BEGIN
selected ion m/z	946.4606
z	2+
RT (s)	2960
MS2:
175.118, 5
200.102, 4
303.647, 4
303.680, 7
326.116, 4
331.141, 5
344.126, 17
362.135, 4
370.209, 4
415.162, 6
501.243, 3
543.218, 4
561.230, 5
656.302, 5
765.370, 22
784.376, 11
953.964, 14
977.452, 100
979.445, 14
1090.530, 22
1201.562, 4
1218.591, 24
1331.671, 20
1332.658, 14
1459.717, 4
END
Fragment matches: y1 = 175.118, int AQ = 200.102, int MAQ = 331.141, b3-H2O = 344.126, b3 = 362.135, b4-H2O = 415.162, b5-H2O = 543.218, b5 = 561.230, b6-H2O = 656.302, y7 = 765.370, y9 = 977.452, y10 = 1090.530, y11-NH3 = 1201.562, y11 = 1218.591, y12 = 1331.671, y13 = 1459.717
First choice: ETMAQLQIPDGMSMIAR [secure, 99%]
Modified residues: none
Formula: C78H134N22O26S3
Theoretical neutral mass: 1890.9002 Da
Mass error: +3.4 ppm
Measured neutral mass: 1890.907 Da
Order not fixed by the main ion series: E1-M3, P9-D10, G11-A16

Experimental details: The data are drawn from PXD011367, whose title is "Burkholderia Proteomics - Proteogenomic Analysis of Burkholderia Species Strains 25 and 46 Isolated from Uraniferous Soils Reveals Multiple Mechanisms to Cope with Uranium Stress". organism=Burkholderia sp. H5.7(2011). Sample conditions: strain: SRS-46; genome: SAMN08567954; material: cells; treatment: untreated (no uranium); dose: 0 µM uranium; time: 1 day; medium: 4 M medium with 0.04% yeast extract. Protease: trypsin. Acquired on Q Exactive.